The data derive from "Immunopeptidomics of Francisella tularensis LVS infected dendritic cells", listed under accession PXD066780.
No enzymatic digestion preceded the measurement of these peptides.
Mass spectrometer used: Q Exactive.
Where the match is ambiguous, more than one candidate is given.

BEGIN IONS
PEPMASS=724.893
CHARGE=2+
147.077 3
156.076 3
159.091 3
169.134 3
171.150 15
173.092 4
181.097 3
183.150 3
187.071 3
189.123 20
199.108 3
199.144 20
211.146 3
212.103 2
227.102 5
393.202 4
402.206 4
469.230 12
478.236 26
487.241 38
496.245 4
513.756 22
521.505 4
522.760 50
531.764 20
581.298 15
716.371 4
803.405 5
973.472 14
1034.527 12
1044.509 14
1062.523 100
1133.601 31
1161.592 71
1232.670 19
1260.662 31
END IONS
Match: EGPRYLSSTAVVVA
ID confidence: very strong
Other contenders: none
Explained intensity: 84%; Backbone bonds with an ion: 7 of 13; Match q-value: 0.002; Protein: UDP-N-acetylglucosamine transporter (Slc35a3, Q8R1T4); Location: 33-46; Organism: Mus musculus
Annotation: 171.150 is int. VV-28 | 173.092 is int. TA | 187.071 is b2 | 189.123 is y2 | 199.144 is int. VV | 393.202 is b7-18^2 | 402.206 is b7^2 | 487.241 is b9-18^2 | 496.245 is b9^2 | 522.760 is b10-18^2 | 531.764 is b10^2 | 581.298 is b11^2 | 716.371 is b6 | 803.405 is b7 | 973.472 is b9-18 | 1034.527 is a10 | 1044.509 is b10-18 | 1062.523 is b10 | 1133.601 is a11 | 1161.592 is b11 | 1232.670 is a12 | 1260.662 is b12